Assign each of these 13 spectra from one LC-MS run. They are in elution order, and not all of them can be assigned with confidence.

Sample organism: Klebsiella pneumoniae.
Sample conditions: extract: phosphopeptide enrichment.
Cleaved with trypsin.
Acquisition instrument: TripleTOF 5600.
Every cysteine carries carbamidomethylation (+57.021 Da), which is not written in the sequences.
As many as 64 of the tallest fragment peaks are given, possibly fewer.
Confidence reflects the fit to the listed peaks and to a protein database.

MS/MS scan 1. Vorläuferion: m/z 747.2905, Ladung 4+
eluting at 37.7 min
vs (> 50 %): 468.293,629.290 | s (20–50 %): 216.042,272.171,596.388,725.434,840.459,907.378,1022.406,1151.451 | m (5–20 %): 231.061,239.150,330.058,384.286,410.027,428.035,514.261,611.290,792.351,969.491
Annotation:
216.04: immonium Y(ph)
231.06: int. DD
239.15: b2-NH3
272.17: y2
468.29: y4
514.26: b4
596.39: y5
629.29: b5
725.43: y6
792.35: b6
840.46: y7
907.38: b7
969.49: y8
1022.41: b8
1151.45: b9
Best hit: VREEDYDDEY(ph)DDDDYEDEKPVPR (75%); or VREEDYDDEYDDDDY(ph)EDEKPVPR (25%)
Neutral mass: 2985.133 Da

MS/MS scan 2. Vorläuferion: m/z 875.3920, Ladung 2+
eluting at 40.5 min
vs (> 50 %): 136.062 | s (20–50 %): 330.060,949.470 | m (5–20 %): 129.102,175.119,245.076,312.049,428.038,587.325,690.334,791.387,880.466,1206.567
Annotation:
175.12: y1
245.08: b2
690.33: y6
791.39: y7
949.47: y9
1206.57: y11
Best hit: EDIDAEQSATGELSER (90%)
Calculated monoisotopic mass: 1748.7701 Da
Backbone bonds with an ion: 6 of 15
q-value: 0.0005
Organism: Klebsiella pneumoniae
Neutral mass: 1748.769 Da
Order not shown by the fragments: E1-D2, I3-A5, E6-Q7, S8-A9, G11-E15

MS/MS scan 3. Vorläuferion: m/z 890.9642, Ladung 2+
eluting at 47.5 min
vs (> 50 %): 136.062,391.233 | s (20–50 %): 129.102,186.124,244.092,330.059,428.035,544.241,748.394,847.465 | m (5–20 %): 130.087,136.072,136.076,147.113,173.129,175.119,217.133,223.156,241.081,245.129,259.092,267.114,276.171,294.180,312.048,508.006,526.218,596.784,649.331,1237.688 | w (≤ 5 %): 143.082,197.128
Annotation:
129.10: y1-H2O
130.09: y1-NH3
147.11: y1
244.09: b2
276.17: y2-H2O
294.18: y2
391.23: y3
526.22: b5-H2O
544.24: b5
596.78: b11²⁺
649.33: int. PATLEH
1237.69: y11
Best hit: DQGKDPATLEHVVPFK (90%)
Calculated monoisotopic mass: 1779.9155 Da
Backbone bonds with an ion: 6 of 15
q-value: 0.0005
Organism: Klebsiella pneumoniae
Neutral mass: 1779.914 Da
Order not shown by the fragments: D1-Q2, G3-D5, P6-H11

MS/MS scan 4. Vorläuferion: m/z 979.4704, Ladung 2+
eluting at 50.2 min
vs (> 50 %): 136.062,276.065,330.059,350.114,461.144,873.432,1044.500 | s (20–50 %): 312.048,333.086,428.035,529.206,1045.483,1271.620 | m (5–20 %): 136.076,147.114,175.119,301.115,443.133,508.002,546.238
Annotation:
147.11: y1
276.07: b2
301.12: int. DGQ
333.09: b3
443.13: b4-H2O
461.14: b4
873.43: y8
1044.50: y10
1271.62: y12
Best hit: CDGQIINIGNPDNEASIK (90%)
Calculated monoisotopic mass: 1956.9211 Da
Backbone bonds with an ion: 7 of 17
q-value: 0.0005
Organism: Klebsiella pneumoniae
Neutral mass: 1956.926 Da
Order not shown by the fragments: C1-D2, N7-I8, G9-N10, P11-I17

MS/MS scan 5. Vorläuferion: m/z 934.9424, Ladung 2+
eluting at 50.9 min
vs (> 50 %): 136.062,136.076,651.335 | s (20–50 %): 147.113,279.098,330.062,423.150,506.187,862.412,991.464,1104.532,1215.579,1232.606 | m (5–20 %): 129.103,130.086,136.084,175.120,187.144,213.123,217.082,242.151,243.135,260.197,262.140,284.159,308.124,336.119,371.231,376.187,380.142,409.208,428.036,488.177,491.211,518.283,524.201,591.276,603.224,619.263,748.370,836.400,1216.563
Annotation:
129.10: y1-H2O
130.09: y1-NH3
136.08: immonium Y
147.11: y1
217.08: int. DT
242.15: int. IQ
243.14: int. LE
260.20: y2
279.10: int. YD
308.12: b3
336.12: int. GYD
371.23: y3-H2O
423.15: b4
506.19: b5-H2O
518.28: y4
524.20: b5
619.26: b6-H2O
748.37: y6
862.41: y7
991.46: y8
1104.53: y9
1215.58: y10-NH3
1232.61: y10
Best hit: SGYDTIQLENTEEEIK (99%)
Calculated monoisotopic mass: 1867.8687 Da
Backbone bonds with an ion: 11 of 15
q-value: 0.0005
Organism: Klebsiella pneumoniae
Neutral mass: 1867.870 Da
Order not shown by the fragments: S1-Y3, T11-E12

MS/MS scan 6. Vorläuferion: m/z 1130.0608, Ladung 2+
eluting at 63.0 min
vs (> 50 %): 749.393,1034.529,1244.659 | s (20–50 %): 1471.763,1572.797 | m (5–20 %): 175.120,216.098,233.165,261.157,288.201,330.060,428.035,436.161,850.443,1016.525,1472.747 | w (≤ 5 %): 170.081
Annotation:
175.12: y1
216.10: int. SQ
233.17: a2
261.16: b2
288.20: y2
749.39: y6
850.44: y7
1016.53: y9-H2O
1034.53: y9
1244.66: y11
1471.76: y14-H3PO4
1572.80: y15-H3PO4
Best hit: LFSQLTGST(ph)PLPSTPSYNIR (60%); or LFSQLTGS(ph)TPLPSTPSYNIR (30%)
Organism: Klebsiella pneumoniae
Neutral mass: 2258.107 Da

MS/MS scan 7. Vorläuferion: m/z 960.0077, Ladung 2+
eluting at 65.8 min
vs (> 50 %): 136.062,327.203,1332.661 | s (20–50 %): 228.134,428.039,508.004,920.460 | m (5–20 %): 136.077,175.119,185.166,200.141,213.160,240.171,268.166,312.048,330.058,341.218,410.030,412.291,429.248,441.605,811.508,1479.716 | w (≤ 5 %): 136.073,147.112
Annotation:
175.12: y1
185.17: a2
200.14: int. LN-CO
213.16: b2
228.13: int. LN
327.20: b3
341.22: int. LNI
920.46: y9
1332.66: y13
1479.72: y14
Best hit: VLNIFPSIDTGVCAASVR (90%)
Calculated monoisotopic mass: 1917.9982 Da
Backbone bonds with an ion: 6 of 17
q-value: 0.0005
Organism: Klebsiella pneumoniae
Neutral mass: 1918.001 Da
Order not shown by the fragments: V1-L2, P6-D9, T10-V17

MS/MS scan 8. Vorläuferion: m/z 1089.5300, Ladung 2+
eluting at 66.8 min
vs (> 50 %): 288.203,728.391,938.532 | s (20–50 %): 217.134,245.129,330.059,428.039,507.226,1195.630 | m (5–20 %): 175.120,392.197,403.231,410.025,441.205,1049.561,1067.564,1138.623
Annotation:
175.12: y1
217.13: int. PF-CO
245.13: int. PF
288.20: y2
392.20: int. PFF
403.23: y3
507.23: int. PFFD
728.39: y6
938.53: y8
1049.56: y9-H2O
1067.56: y9
1138.62: y10
1195.63: y11
Best hit: LSPFFDEM(ox)GAEPLPVEDIR (90%)
Calculated monoisotopic mass: 2177.0351 Da
Backbone bonds with an ion: 8 of 18
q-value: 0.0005
Neutral mass: 2177.045 Da
Order not shown by the fragments: L1-M8, P12-L13, P14-E16

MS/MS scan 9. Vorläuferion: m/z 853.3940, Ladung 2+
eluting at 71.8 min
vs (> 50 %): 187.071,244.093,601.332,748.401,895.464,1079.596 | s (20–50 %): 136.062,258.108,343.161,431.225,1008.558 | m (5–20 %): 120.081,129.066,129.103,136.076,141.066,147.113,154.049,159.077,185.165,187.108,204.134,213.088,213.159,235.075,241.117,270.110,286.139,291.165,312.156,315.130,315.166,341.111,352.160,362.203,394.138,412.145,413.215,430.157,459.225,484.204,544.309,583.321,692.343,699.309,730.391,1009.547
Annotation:
120.08: immonium F
129.07: int. AG
129.10: y1-H2O
147.11: y1
159.08: a2
187.07: b2
187.11: y2-NH3
204.13: y2
244.09: int. AGD
258.11: b3
286.14: int. DVA
315.13: b4
343.16: int. AGDV
362.20: y4
412.15: b5-H2O
430.16: b5
431.23: y5-H3PO4
544.31: y6-H3PO4
601.33: y7-H3PO4
699.31: y7
748.40: y8-H3PO4
895.46: y9-H3PO4
1008.56: y10-H3PO4
1079.60: y11-H3PO4
Best hit: GEAGDVALFFGLS(ph)GTGK (95%)
Calculated monoisotopic mass: 1704.7760 Da
Backbone bonds with an ion: 8 of 16
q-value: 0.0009
Neutral mass: 1704.773 Da
Order not shown by the fragments: G1-E2, V6-F10, G11-S13, G14-T15

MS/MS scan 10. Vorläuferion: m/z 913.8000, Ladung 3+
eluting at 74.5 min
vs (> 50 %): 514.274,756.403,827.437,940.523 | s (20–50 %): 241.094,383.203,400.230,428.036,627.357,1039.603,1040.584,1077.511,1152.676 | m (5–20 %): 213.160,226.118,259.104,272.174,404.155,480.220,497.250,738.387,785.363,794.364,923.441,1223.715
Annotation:
213.16: int. LV
226.12: int. PQ
241.09: b3-H2O
259.10: b3
383.20: y3-NH3
400.23: y3
404.16: b4-H2O
480.22: int. PSGHT
497.25: y4-NH3
514.27: y4
627.36: y5
738.39: y6-H2O
756.40: y6
785.36: b16-H2O²⁺
794.36: b16²⁺
827.44: y7
940.52: y8
1152.68: y10
1223.72: y11
Best hit: NGSYPSGHTSIGWATALVLAEINPQR (90%)
Calculated monoisotopic mass: 2738.3776 Da
Backbone bonds with an ion: 9 of 25
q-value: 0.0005
Neutral mass: 2738.378 Da
Order not shown by the fragments: N1-S3, Y4-T15, L17-V18, P24-R26

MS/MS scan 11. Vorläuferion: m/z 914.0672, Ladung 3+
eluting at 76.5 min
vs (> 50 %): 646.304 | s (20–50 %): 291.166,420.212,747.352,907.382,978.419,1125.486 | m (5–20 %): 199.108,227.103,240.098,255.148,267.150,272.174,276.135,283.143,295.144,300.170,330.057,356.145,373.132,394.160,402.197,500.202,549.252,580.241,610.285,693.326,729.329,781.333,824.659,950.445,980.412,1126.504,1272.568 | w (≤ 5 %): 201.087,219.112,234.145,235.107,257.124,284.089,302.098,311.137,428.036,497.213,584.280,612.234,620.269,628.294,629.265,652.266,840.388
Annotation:
199.11: int. TP
201.09: int. AE
219.11: int. FA
227.10: int. PE
234.15: y2
257.12: int. QQ
267.15: int. FF-CO
272.17: a2
276.14: int. FQ
283.14: int. YF-CO
284.09: int. EGD-H2O
291.17: y3
295.14: int. FF
300.17: b2
302.10: int. EGD
311.14: int. YF
356.15: int. PEE
373.13: int. AEGD
394.16: int. TEY
402.20: y4-H2O
420.21: y4
500.20: int. PEEGS
549.25: y5
628.29: y6-H2O
646.30: y6
693.33: b5
747.35: y7
840.39: b6
907.38: y8
950.45: b7-H2O
978.42: y9
1125.49: y10
1272.57: y11
Best hit: WLTEYFQQAEGDFFACTPEEGSK (99%)
Calculated monoisotopic mass: 2739.1799 Da
Backbone bonds with an ion: 13 of 22
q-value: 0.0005
Neutral mass: 2739.180 Da
Order not shown by the fragments: W1-L2, T3-Y5, Q7-D12, S22-K23

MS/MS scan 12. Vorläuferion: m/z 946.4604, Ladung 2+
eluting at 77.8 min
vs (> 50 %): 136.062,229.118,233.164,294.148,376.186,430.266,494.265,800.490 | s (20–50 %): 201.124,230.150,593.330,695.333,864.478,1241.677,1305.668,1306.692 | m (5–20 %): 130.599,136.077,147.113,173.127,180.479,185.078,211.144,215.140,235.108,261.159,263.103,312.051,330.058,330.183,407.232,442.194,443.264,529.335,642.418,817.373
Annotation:
147.11: y1
201.12: a2
215.14: int. TL
229.12: b2
230.15: y2-CH4SO
233.16: int. FI-CO
235.11: int. DF-CO
261.16: int. FI
263.10: int. DF
294.15: y2
376.19: b3
407.23: y3
430.27: y4-CH4SO
494.27: y4
529.34: y5-CH4SO
593.33: y5
642.42: y6-CH4SO
800.49: y8-CH4SO
817.37: b8-H3PO4
864.48: y8
1305.67: y13-H3PO4
Best hit: IDFIDS(ph)SGLGTLVSLM(ox)K (50%); or IDFIDSS(ph)GLGTLVSLM(ox)K (45%)
Neutral mass: 1890.906 Da

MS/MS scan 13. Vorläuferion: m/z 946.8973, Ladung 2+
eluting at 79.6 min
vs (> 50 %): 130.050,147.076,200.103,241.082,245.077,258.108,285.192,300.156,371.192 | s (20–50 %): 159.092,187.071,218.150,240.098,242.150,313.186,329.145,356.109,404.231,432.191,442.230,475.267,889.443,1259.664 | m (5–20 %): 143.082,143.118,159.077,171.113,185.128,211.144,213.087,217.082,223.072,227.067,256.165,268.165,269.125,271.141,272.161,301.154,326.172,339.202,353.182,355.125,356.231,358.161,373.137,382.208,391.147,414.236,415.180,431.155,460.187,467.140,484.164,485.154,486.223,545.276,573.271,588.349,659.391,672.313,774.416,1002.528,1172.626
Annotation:
130.05: y1-NH3
147.08: y1
159.08: a2
159.09: immonium W
187.07: b2
256.17: int. AIA
258.11: y2-H2O
272.16: a3
300.16: b3
353.18: b4-H2O
358.16: int. DEL
371.19: b4
373.14: y3-H2O
391.15: y3
414.24: a5
431.16: int. WDE
442.23: b5
486.22: int. DELQ
545.28: a6
573.27: b6
Best hit: DAIAAMWDELQEEDEQ (90%)
Calculated monoisotopic mass: 1891.7782 Da
Backbone bonds with an ion: 7 of 15
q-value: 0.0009
Neutral mass: 1891.780 Da
Order not shown by the fragments: D1-A2, W7-E13, D14-E15